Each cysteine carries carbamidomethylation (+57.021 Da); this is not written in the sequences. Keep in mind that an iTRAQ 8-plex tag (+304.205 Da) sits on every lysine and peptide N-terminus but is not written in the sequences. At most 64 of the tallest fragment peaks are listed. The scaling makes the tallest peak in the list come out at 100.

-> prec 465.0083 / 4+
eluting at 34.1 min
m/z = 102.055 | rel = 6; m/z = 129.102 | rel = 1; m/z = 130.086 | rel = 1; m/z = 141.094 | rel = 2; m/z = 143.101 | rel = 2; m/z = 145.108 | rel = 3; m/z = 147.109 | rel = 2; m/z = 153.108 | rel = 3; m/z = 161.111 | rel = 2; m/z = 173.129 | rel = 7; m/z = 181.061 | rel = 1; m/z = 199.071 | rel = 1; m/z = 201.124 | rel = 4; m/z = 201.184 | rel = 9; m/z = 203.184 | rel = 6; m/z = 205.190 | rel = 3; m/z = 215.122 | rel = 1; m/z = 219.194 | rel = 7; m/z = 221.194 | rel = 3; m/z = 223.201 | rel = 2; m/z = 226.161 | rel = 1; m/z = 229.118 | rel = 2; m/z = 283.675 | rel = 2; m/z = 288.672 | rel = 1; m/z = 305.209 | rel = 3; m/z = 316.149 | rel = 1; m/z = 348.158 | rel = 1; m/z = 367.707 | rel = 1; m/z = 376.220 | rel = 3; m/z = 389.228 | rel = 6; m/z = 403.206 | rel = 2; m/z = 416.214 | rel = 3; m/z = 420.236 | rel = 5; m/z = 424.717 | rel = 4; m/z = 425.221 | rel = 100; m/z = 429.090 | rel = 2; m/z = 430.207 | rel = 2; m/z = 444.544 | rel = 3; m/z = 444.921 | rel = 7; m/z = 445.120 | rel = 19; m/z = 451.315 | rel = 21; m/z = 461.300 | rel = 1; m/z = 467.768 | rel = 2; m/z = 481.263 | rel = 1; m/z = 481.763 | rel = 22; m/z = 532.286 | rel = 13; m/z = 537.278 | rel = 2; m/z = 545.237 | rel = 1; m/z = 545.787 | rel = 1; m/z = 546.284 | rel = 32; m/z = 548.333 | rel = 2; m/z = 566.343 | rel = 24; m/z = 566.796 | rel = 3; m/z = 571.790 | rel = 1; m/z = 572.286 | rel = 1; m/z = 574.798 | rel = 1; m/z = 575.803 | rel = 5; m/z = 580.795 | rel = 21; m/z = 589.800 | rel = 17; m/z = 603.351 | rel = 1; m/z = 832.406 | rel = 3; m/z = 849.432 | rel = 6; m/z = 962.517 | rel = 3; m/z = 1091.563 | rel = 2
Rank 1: DRGTDLESLDK
How sure: 0.99
PTMs: only the fixed ones
Formula: C64[13C]14H133N21[15N]2O28
Calculated monoisotopic mass: 1856.0101 Da
Cleavages seen: 9 of 10
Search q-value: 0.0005
Protein: ATP-dependent zinc metalloprotease YME1L1 (Yme1l1, Q925S8)
Order not fixed by the main ion series: G3-T4
Explained peaks:
mz,ion
102.06,E immonium
173.13,internal SL-CO
201.12,internal SL
226.16,y1^2+
229.12,internal DL
283.68,y2^2+
288.67,b2^2+
305.21,tag ion
316.15,internal SLD
367.71,b4^2+
416.21,b5-H2O^2+
420.24,b1
425.22,b5^2+
430.21,internal RGTD
451.32,y1
481.76,b6^2+
537.28,b7-H2O^2+
546.28,b7^2+
548.33,y2-H2O
566.34,y2
580.80,b8-H2O^2+
589.80,b8^2+
832.41,b5-NH3
849.43,b5
962.52,b6
1091.56,b7

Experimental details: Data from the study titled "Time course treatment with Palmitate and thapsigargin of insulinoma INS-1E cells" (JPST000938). Species: Rattus rattus. Recorded for this sample: material: INS-1E insulinoma cells; strain: INS-1E. Digestion of the proteins employed trypsin. Spectra were recorded on LTQ Orbitrap Velos using HCD fragmentation.